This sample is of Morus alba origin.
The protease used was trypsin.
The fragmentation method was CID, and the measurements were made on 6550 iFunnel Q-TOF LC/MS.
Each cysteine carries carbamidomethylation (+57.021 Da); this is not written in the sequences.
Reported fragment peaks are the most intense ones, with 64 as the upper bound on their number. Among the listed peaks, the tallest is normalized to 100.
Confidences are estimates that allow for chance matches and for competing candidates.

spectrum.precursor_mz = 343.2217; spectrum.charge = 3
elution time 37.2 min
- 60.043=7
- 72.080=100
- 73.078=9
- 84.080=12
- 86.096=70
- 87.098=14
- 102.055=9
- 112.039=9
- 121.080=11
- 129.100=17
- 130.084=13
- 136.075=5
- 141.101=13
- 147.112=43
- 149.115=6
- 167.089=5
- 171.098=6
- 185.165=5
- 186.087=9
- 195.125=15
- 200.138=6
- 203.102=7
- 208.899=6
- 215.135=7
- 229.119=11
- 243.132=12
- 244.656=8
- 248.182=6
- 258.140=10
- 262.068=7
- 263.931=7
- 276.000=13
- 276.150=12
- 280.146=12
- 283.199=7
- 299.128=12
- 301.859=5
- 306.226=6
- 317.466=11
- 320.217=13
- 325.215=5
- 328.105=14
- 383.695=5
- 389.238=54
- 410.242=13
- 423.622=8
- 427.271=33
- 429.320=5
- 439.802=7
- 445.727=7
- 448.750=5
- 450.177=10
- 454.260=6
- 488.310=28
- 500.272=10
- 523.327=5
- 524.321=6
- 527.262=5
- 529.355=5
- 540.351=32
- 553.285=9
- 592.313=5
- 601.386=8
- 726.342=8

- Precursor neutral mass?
  1026.643 Da, obtained as 3 × (m/z − 1.00728).

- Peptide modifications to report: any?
  No, nothing to report.

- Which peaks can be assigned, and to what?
  147.112 y1, 389.238 y3, 195.125 y3(2+), 488.310 y4, 244.656 y4(2+), 601.386 y5, 427.271 b4, 540.351 b5, 320.217 b6(2+), 130.084 y1-NH3, 258.140 y2-H2O, 141.101 b3-H2O(2+), 410.242 b4-NH3, 523.327 b5-NH3, 186.087 int(GQ), 243.132 int(LE), 72.080 imm. V, 84.080 imm. K-NH3, 86.096 imm. L/I, 102.055 imm. E, 87.098 imm. L/I isotope

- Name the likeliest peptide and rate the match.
  KLGQLVLEK
Est. probability: 90%

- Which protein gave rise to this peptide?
  aspartate--tRNA ligase (L484_014913, W9R9R3, Morus notabilis), residues 415 to 423.

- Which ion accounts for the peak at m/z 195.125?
  m/z 195.125 is labelled y3(2+), which refers to the last 3 residues (LEK), charge 2+.

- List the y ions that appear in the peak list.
  y1, y3, y4 and y5.

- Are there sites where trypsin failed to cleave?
  Missed sites: 1, after K1.